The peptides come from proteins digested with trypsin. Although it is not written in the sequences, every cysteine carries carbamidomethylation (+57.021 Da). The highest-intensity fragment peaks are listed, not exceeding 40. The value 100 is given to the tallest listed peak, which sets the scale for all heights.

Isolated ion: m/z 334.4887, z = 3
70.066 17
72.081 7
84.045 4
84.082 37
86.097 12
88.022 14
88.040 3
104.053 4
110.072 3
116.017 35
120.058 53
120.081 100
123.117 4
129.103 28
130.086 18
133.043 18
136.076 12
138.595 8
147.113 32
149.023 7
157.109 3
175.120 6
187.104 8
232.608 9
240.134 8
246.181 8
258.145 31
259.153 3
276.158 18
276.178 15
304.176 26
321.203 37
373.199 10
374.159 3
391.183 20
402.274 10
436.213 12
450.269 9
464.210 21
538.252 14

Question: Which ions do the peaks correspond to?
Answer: y1 at 147.113, y2 at 276.158, y3 at 391.183, y4 at 538.252, b2 at 304.176, b3 at 464.210, b3++ at 232.608, y1-H2O at 129.103, y1-NH3 at 130.086, y2-H2O at 258.145, y3-NH3 at 374.159, a2 at 276.178, a3 at 436.213, imm. E-H2O at 84.045, imm. K-NH3 at 84.082, imm. D at 88.040, imm. F at 120.081, imm. C(cam) at 133.043

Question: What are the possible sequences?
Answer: RFCFDEK
Confidence: high

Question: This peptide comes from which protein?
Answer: Carboxy-S-adenosyl-L-methionine synthase (cmoA, O25150, Helicobacter pylori), residues 13 to 19.

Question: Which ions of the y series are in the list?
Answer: y1, y2, y3 and y4.

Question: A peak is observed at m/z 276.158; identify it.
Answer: m/z 276.158: y2, the last 2 residues (EK), charge 1+.